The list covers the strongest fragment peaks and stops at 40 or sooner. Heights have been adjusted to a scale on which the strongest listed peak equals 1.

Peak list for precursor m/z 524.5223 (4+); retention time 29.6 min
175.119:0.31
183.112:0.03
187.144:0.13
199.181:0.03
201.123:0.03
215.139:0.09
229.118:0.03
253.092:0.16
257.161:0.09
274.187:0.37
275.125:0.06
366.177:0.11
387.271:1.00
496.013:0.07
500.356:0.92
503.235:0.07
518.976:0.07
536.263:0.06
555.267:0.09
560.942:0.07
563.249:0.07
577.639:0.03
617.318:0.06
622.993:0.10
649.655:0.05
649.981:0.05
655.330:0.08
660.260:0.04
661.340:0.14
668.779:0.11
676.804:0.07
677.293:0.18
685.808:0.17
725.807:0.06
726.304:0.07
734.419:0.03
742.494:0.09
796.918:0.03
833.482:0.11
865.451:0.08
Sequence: IDHHTDKYDNNK(gg)LIVR
Estimated probability: 0.98
Molecular formula: C90H143N29O29 | Calculated mass: 2094.0606 Da | Matched intensity: 73% | Protein's organism: Mus musculus
Labelled peaks: y3 (387.271), y4 (500.356), y2 (274.187), y1 (175.119), b11 2+ (677.293), internal DH (253.092), y15 3+ (661.340), b11-NH3 2+ (668.779), b3 (366.177), y14 3+ (622.993), y5 (742.494), y2-NH3 (257.161), y13 2+ (865.451), b4 (503.235), b9 2+ (563.249), internal HH (275.125), a2 (201.123), b2 (229.118), y12 2+ (796.918)

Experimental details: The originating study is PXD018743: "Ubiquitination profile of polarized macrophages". The sample comes from Mus musculus. Conditions of this sample: material: macrophages; treatment: vehicle (PBS); extract: K-ε-GG ubiquitin remnant peptide enrichment. Protease: trypsin. Spectra from Q Exactive, fragmentation method HCD.